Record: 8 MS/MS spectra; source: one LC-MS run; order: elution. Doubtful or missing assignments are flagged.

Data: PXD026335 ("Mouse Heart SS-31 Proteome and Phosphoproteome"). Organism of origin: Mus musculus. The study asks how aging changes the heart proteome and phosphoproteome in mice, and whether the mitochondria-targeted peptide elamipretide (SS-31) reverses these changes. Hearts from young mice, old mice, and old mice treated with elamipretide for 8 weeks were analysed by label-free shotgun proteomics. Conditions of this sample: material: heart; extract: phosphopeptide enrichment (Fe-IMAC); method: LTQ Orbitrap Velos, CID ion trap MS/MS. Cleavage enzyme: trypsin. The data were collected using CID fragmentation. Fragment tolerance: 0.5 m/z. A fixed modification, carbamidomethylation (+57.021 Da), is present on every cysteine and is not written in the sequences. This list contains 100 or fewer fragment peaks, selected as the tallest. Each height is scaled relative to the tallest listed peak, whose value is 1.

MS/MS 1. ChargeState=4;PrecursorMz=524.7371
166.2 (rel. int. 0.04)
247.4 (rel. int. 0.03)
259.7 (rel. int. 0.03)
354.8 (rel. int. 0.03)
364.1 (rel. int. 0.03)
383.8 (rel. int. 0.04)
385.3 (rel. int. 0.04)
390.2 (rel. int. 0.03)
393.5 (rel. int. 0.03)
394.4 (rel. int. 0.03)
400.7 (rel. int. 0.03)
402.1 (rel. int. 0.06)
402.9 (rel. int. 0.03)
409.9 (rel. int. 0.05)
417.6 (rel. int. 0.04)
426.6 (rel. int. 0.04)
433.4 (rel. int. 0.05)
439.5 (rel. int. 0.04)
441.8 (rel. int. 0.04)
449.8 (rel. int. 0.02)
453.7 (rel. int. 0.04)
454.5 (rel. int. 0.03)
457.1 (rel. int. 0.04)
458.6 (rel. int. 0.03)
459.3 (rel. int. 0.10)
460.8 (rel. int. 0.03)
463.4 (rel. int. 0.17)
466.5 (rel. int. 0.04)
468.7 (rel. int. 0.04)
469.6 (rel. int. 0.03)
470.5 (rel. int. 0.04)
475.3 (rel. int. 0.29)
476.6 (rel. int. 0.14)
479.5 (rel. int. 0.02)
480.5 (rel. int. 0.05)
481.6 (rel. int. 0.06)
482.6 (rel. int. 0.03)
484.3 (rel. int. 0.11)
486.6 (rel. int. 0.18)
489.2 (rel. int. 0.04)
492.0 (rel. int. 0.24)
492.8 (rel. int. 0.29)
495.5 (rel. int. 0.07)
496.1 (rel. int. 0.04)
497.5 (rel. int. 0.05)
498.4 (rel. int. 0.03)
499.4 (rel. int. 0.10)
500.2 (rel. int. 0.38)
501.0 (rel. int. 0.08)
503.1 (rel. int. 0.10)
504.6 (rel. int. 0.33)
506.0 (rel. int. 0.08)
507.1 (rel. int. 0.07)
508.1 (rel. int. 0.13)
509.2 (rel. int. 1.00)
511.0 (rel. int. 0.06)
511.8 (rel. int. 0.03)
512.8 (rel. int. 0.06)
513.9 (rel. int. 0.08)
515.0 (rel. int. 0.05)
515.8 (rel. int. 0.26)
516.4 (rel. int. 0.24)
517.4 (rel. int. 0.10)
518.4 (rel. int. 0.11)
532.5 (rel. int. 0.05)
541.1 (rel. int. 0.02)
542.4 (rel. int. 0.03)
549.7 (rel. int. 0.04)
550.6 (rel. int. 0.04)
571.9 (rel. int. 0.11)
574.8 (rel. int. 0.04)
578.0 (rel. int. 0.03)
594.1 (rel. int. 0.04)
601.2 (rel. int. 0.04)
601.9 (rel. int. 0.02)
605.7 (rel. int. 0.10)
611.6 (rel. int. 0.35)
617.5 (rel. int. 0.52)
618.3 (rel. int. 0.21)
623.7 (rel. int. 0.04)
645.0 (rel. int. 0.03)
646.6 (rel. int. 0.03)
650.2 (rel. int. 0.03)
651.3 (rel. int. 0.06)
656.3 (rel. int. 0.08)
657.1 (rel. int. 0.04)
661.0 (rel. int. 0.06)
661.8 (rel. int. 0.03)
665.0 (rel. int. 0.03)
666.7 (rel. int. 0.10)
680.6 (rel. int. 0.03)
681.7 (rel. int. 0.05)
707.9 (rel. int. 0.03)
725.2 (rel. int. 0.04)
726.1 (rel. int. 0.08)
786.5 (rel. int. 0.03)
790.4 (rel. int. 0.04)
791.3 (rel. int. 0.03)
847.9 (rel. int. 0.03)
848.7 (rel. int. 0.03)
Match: not identified

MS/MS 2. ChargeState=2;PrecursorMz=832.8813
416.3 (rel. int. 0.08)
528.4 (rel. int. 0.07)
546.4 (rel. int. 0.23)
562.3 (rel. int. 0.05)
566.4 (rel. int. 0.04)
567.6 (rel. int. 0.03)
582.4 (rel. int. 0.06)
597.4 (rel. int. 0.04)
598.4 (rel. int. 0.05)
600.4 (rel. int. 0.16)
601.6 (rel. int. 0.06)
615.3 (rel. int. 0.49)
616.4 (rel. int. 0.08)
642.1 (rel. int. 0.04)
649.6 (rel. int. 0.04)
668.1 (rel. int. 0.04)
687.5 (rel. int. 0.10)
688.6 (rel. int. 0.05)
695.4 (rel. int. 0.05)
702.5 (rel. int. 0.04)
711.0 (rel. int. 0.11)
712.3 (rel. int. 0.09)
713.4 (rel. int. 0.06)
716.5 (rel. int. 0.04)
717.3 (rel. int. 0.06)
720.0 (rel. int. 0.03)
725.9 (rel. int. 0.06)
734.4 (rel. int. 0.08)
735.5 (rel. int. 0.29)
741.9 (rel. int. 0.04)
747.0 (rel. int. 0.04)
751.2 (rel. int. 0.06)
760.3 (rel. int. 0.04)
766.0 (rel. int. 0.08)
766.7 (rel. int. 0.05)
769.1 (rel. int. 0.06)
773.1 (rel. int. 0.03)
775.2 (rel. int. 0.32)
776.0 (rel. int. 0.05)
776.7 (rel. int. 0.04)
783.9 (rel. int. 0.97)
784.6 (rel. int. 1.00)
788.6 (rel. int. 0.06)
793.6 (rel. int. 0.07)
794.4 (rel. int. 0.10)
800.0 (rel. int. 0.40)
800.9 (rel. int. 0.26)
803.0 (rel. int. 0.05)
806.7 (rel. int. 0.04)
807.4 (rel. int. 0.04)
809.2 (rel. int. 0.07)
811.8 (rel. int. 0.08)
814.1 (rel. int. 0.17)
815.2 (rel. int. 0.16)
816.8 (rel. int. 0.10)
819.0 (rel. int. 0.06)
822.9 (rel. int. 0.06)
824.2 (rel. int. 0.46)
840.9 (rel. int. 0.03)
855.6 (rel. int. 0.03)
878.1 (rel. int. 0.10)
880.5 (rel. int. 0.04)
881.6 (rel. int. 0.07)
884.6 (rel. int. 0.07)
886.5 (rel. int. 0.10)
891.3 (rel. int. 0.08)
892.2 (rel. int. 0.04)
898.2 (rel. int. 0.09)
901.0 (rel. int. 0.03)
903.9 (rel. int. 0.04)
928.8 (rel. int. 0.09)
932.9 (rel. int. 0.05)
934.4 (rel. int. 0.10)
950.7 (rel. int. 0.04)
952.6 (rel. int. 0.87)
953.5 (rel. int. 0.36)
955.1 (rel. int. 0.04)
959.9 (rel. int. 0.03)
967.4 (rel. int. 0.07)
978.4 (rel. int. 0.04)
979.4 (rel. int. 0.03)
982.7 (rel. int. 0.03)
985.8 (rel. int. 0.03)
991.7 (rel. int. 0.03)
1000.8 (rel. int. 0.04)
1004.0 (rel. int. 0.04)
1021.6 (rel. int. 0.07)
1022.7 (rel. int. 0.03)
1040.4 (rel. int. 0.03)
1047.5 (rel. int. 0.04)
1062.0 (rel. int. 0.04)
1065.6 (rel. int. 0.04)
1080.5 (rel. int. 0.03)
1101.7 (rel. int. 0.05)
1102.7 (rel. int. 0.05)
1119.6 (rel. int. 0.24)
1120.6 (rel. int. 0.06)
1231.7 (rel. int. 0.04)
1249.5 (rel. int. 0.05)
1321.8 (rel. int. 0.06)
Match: KSQSDS(+79.97)PPASPSPTAK [almost certain, 98%]
Elemental formula: C66H110N19O29P
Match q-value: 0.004
Protein: Protein phosphatase 1, regulatory subunit 12B (Ppp1r12b, A0A571BGD8)
Residues: 16-31
Assigned peaks:
y4	416.3
b5-H2O	528.4
b5	546.4
y6-H2O	582.4
y6	600.4
y6 isotope	601.6
b6-H3PO4	615.3
b6-H3PO4 isotope	616.4
y7	687.5
y7 isotope	688.6
b6-H2O	695.4
b15-H3PO4(2+)	711.0
parent-H3PO4(2+)	783.9
parent-H2O(2+)	824.2
y9	855.6
b9-H3PO4	880.5
y10	952.6
y10 isotope	953.5
b9	978.4
y11-H3PO4	1021.6
y11-H3PO4 isotope	1022.7
b10-H2O	1047.5
b10	1065.6
y11-H2O	1101.7
y11	1119.6
y11 isotope	1120.6
b12-H2O	1231.7
b12	1249.5
y13	1321.8

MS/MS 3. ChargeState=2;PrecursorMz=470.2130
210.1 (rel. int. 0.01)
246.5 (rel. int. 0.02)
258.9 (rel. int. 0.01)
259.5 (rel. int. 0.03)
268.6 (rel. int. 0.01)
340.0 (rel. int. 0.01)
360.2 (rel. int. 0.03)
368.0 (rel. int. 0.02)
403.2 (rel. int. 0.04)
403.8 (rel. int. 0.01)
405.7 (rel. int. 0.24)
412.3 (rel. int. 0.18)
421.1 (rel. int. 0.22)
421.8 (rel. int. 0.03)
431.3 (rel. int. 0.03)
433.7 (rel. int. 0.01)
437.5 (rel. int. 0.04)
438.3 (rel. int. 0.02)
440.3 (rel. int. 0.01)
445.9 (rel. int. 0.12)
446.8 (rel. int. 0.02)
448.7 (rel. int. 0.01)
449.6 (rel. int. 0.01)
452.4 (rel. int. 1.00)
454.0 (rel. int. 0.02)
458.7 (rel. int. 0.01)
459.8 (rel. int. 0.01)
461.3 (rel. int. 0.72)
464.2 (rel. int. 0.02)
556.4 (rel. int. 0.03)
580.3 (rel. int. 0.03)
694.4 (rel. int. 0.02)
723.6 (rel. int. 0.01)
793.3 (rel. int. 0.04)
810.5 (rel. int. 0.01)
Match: (+42.01)-SSS(+79.97)PVNVK [more likely than not, 65%]
Assigned peaks:
y3	360.2
y7(2+)	405.7
parent-H3PO4(2+)	421.1
parent-H2O(2+)	461.3
y5	556.4
b5	580.3
b6	694.4

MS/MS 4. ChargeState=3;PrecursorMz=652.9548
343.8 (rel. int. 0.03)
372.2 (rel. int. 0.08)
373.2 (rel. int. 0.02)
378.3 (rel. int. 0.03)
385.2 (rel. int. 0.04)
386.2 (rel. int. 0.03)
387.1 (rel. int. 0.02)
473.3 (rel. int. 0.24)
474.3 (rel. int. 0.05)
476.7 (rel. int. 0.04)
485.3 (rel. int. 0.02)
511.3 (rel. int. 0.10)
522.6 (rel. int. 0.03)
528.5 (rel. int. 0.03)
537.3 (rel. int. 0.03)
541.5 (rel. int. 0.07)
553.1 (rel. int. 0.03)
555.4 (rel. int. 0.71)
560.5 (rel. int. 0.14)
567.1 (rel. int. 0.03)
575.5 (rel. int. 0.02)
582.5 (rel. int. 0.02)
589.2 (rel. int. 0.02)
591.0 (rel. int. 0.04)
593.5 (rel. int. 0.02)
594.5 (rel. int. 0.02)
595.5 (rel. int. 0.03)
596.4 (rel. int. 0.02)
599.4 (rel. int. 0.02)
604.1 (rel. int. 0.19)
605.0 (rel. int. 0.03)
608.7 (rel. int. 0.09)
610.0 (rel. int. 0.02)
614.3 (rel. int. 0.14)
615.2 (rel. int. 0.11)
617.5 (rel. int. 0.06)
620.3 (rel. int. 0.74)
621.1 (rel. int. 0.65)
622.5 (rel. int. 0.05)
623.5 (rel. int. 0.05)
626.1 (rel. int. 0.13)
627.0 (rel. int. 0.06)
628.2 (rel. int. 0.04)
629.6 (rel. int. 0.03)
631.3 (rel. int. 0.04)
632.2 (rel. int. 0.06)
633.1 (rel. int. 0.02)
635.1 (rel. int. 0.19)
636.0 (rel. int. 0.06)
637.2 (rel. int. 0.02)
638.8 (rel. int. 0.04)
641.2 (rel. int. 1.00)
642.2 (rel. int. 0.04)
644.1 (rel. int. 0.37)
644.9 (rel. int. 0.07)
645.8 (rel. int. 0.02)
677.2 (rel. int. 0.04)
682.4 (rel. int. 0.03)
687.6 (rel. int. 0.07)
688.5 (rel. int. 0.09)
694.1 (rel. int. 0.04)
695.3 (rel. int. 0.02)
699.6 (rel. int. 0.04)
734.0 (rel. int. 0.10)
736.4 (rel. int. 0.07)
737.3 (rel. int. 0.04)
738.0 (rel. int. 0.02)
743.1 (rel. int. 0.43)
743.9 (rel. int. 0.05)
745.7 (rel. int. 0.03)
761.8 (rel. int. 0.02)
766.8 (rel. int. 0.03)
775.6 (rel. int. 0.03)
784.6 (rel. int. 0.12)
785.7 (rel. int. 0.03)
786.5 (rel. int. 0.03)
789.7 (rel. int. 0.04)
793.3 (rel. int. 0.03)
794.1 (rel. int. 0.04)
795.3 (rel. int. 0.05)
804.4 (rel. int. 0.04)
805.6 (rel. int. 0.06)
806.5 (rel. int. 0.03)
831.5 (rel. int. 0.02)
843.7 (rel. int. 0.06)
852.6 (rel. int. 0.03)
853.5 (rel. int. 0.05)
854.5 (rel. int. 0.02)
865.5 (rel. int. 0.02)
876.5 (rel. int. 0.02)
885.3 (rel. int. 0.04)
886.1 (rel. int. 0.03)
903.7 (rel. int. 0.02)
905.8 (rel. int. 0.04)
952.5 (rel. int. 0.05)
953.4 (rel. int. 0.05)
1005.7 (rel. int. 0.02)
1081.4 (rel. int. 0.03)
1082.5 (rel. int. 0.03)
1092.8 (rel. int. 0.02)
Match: AES(+79.97)PETSAVESTQSTPQK [highly likely, 95%]
Elemental formula: C76H126N21O37P
Protein: Sister chromatid cohesion protein PDS5 homolog B (Pds5b, Q4VA53)
Residues: 1354-1371
Assigned peaks:
y3	372.2
y3 isotope	373.2
y4	473.3
y4 isotope	474.3
y5	560.5
parent-H3PO4(3+)	620.3
b12-H2O(2+)	626.1
b12(2+)	635.1
y6	688.5
b14-H2O(2+)	734.0
b14(2+)	743.1
b15-H2O(2+)	784.6
y8	876.5
b9	952.5
b10	1081.4
b10 isotope	1082.5

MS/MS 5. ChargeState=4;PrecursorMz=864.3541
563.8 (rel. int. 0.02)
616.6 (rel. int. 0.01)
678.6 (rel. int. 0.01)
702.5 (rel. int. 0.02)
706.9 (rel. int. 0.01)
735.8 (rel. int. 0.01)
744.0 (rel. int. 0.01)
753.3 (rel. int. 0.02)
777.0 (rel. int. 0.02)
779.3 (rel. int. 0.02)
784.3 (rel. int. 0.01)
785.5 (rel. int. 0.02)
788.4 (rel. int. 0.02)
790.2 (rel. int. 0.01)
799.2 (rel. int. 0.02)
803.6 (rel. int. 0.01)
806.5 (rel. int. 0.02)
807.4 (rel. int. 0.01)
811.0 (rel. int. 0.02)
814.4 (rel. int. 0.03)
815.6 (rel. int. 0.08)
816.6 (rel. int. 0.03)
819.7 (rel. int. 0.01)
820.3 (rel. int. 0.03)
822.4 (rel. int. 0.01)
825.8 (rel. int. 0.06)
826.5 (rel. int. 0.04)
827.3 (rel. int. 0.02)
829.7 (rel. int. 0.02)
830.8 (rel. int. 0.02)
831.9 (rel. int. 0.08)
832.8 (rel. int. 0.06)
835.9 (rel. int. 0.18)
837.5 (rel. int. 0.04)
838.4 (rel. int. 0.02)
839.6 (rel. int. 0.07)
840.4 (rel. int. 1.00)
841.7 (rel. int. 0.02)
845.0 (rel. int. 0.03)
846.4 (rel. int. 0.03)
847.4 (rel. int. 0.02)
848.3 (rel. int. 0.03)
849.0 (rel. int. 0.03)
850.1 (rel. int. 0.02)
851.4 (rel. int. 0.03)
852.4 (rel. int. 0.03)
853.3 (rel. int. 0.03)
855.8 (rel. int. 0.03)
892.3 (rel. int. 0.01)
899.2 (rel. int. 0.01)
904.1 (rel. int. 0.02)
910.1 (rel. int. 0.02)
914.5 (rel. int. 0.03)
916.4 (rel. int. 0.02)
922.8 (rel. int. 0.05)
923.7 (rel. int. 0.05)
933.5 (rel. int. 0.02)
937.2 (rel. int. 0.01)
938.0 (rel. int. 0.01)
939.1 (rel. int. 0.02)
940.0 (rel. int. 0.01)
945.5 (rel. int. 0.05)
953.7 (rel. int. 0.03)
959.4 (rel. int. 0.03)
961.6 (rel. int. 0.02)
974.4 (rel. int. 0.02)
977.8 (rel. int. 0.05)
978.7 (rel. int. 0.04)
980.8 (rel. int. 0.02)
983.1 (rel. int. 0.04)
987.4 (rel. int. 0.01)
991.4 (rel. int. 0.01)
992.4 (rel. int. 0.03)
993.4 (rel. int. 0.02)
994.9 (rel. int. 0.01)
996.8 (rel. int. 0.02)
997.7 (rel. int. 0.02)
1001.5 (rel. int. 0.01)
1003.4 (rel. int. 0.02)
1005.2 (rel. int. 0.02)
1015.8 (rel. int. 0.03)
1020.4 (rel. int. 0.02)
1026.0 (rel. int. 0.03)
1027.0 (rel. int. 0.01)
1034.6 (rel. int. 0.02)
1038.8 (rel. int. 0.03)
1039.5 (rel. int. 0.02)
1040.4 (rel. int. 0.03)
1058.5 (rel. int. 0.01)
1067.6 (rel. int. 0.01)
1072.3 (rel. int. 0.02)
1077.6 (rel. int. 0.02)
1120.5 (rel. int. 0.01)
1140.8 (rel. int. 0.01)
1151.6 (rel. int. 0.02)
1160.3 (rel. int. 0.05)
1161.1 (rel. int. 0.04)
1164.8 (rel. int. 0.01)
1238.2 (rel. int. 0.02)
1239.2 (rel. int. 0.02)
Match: unassigned

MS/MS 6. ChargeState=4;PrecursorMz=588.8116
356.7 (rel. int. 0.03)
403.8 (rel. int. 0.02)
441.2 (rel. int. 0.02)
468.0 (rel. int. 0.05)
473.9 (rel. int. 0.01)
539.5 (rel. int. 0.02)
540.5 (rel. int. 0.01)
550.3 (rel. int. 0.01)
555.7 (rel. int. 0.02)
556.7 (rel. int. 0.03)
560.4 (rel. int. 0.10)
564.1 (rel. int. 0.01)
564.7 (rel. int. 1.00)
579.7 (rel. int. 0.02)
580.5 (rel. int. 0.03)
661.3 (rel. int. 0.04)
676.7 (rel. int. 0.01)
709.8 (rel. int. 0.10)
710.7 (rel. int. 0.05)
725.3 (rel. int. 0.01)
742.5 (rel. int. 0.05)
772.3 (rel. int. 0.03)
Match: KVAAGHELQPLAIVDQRPSS(+79.97)R [about even, 45%]; or KVAAGHELQPLAIVDQRPS(+79.97)SR [about even, 40%]
Same sequence; the site is what is uncertain.
Protein: Gap junction alpha-1 protein (Gja1, P23242)
Residues: 346-366
Assigned peaks, assuming the first:
y6-H3PO4(2+)	356.7
y9-H2O(2+)	560.4
parent-H3PO4(4+)	564.7
y12(2+)	709.8

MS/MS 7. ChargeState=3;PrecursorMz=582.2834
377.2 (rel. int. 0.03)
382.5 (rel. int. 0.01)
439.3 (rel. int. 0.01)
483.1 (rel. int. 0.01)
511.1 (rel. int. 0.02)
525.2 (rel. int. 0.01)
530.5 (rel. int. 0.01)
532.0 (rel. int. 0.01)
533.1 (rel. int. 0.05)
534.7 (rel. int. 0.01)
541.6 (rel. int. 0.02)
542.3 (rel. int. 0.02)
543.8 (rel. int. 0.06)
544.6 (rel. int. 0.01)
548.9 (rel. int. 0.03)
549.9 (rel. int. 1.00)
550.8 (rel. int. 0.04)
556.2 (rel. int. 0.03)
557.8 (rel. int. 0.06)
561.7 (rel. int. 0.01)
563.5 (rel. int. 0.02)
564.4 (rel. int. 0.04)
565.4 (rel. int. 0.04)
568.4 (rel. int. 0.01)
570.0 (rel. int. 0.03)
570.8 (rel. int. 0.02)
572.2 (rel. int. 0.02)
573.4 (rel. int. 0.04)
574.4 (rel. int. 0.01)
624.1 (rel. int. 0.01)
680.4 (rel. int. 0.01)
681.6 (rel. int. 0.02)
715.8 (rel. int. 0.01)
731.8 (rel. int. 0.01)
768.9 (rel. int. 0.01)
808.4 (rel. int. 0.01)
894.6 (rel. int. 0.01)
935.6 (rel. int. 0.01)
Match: unknown

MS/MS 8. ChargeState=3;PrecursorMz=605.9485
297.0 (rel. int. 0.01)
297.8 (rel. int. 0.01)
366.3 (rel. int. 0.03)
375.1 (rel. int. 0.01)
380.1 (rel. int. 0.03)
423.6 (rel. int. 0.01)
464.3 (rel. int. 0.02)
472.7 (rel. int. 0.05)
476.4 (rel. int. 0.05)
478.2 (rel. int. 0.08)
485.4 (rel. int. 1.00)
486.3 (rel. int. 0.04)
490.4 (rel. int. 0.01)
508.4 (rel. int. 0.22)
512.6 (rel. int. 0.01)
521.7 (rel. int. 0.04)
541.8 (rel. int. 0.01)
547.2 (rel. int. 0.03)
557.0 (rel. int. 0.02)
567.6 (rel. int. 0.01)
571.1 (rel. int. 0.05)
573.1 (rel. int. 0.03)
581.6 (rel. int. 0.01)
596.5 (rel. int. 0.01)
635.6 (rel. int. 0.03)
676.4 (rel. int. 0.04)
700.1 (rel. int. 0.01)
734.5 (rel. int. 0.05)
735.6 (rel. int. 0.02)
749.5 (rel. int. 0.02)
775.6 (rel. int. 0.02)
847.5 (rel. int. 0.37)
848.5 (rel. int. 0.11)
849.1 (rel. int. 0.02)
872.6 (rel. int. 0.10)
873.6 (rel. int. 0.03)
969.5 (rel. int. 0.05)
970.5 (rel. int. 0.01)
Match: KGS(+79.97)FSFLPPVEEENR [about even, 55%]; or KGSFS(+79.97)FLPPVEEENR [about even, 40%]
Same sequence; the site is what is uncertain.
Protein: Cardiac-enriched FHL2-interacting protein (CEFIP, D3Z1D3)
Residues: 952-966
Assigned peaks, assuming the first:
y8-H2O(2+)	476.4
y8(2+)	485.4
y4	547.2
b10(2+)	571.1
b11(2+)	635.6
y5	676.4
b6	734.5
b6 isotope	735.6
b7-H3PO4	749.5
y6	775.6
b7	847.5
b7 isotope	848.5
y7	872.6
y7 isotope	873.6
y8	969.5
y8 isotope	970.5